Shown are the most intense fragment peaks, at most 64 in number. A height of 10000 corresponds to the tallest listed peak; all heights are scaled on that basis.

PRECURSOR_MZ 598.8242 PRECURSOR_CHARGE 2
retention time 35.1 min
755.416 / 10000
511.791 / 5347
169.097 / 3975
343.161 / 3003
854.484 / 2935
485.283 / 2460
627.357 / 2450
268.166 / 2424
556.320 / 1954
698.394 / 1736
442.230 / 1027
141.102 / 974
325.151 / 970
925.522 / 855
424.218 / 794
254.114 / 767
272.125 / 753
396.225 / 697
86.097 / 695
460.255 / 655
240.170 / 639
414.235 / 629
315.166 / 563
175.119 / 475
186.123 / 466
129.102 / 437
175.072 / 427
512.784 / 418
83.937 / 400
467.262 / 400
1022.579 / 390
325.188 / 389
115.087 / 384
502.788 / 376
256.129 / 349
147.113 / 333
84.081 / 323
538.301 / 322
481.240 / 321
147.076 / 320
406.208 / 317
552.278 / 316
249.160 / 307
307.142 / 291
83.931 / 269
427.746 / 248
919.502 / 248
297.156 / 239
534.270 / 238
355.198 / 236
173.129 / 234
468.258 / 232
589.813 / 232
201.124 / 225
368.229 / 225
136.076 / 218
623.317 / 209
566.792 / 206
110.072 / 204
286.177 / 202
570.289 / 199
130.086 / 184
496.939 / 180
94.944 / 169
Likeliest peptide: SSPAVGAAAPAAAR [0.99]
PTMs: none
Mass error: +2.4 ppm
Explained intensity: 84%
Protein match: DNA repair endonuclease XPF (WBGene00107973, A0A2A6CYY8)
Position in protein: 1121-1134
Observed mass: 1195.634 Da
Order not fixed by the main ion series: P10-A13
Peak annotations:
int(PA-CO) 141.102
a2 147.076
int(PA) 169.097
b2 175.072
y1 175.119
b3-H2O 254.114
int(SPA) 256.129
int(PAV) 268.166
b3 272.125
a4 315.166
b4-H2O 325.151
int(PAVG) 325.188
b4 343.161
int(SPAV) 355.198
int(PAVGA) 396.225
a5 414.235
b5-H2O 424.218
y10^2+ 427.746
b5 442.230
int(PAVGAA) 467.262
y5-NH3 468.258
b6-H2O 481.240
y5 485.283
y12^2+ 511.791
b7-H2O 552.278
y6 556.320
b7 570.289
parent-H2O^2+ 589.813
b8-H2O 623.317
y7 627.357
y8 698.394
y9 755.416
y10 854.484
y11 925.522
y12 1022.579

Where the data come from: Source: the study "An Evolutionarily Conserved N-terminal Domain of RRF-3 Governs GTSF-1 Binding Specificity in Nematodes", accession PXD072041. Species listed for the study: Caenorhabditis briggsae and Pristionchus pacificus. Recorded for this sample: material: whole animals (gravid adults); genotype: wild type; treatment: IgG control (rabbit IgG); time: adult; extract: immunoprecipitation. The protease used was trypsin. Fragmentation: HCD; instrument: Q Exactive Plus.